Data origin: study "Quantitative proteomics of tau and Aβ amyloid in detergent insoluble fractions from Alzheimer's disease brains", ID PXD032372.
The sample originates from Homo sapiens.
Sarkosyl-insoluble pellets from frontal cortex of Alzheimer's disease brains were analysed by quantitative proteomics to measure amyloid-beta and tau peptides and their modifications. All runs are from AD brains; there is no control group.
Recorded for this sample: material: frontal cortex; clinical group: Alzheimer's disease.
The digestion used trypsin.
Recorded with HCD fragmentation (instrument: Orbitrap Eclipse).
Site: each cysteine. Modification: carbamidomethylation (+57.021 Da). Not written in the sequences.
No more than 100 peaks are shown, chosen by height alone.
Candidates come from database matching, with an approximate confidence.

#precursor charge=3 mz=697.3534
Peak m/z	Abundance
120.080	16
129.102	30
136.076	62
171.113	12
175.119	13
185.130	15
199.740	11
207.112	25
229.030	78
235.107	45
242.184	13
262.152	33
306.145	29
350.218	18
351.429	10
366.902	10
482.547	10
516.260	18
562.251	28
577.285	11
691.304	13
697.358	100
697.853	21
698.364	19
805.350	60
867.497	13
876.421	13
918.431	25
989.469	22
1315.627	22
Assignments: y1 +R at 175.119; y2 +S at 262.152; y5 +QGD at 562.251; y6 +E at 691.304; y7 +N at 805.350; y8 +L at 918.431; y9 +A at 989.469; y12 +PTQ at 1315.627; b2 +YA at 235.107; b3 +A at 306.145; a2 at 207.112; precursor^3+ at 697.358; int(AL) at 185.130; imm. Y at 136.076
Interpretation: YAALLKDPTQALNEQGDSR, probability 99%
Mods: none
Precursor mass error: -2.7 ppm
Bond coverage: 10 of 18
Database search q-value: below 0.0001
Measured neutral mass: 2089.038 Da
Order taken from the database: Y1-A2, L4-D7, P8-Q10, Q15-D17